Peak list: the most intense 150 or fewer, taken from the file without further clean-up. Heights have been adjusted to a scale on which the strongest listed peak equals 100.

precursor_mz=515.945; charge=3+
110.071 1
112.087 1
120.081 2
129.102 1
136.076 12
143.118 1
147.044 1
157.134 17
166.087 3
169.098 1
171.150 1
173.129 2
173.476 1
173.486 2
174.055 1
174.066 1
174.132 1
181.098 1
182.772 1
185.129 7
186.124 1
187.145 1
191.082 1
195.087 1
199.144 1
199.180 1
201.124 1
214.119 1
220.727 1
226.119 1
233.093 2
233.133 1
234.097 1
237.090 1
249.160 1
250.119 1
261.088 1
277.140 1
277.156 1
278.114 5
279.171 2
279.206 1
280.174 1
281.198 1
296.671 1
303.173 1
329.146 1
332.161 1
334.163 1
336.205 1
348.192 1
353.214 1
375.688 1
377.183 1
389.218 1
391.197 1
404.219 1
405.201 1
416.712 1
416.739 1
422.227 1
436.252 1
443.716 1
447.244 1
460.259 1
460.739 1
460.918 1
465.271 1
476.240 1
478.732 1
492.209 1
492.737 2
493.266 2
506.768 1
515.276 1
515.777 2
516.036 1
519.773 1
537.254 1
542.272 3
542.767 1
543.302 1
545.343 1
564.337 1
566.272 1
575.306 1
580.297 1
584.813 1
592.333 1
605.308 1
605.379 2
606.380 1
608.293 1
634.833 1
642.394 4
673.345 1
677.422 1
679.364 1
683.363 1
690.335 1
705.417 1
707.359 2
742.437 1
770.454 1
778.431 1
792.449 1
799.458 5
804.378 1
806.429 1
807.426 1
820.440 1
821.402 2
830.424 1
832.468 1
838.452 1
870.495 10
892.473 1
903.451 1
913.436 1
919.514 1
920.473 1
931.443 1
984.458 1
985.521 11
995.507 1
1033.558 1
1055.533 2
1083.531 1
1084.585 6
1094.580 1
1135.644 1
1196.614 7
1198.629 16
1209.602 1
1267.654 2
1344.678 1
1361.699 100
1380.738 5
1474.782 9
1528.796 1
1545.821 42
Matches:
- ALYNVDAGHRAVIF [99%]
PTMs: none
Formula: C71H108N20O19
Theoretical neutral mass: 1544.8100 Da
Matched intensity: 78%
Cleavages seen: 11 of 13
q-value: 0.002
Protein: Prohibitin 1 (PHB1, P35232)
Precursor neutral mass: 1544.813 Da
Marked peaks:
1361.70 → y12
1545.82 → precursor
157.13 → a2
1198.63 → y11
136.08 → immonium Y
985.52 → y9
870.50 → y8
1474.78 → y13
185.13 → b2
1084.59 → y10
1380.74 → b13
278.11 → internal YN
799.46 → y7
166.09 → y1
120.08 → immonium F
605.38 → y5
279.17 → y2
493.27 → y9++
1267.65 → b12
186.12 → internal NV-CO
110.07 → immonium H
742.44 → y6
1344.68 → y12-NH3
249.16 → internal LY-CO
214.12 → internal NV
348.19 → b3
250.12 → internal YN-CO
422.23 → internal AGHR
329.15 → internal NVD
377.18 → internal YNV
277.16 → internal LY
492.21 → internal YNVD
112.09 → immonium R-NH3
391.20 → internal LYN
195.09 → internal GH
606.38 → y5 13C
280.17 → y2 13C

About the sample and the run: organism=Homo sapiens. Sample details: run type: fraction series; strain: SK-N-MC expressing HLA-A*02:01; material: cells; health: Ewing sarcoma; treatment: untreated; extract: HLA class I peptides (bb7.2 immunoprecipitation); fraction: 6. Enzyme field: none; sample not digested. For these measurements the instrument was Orbitrap Fusion.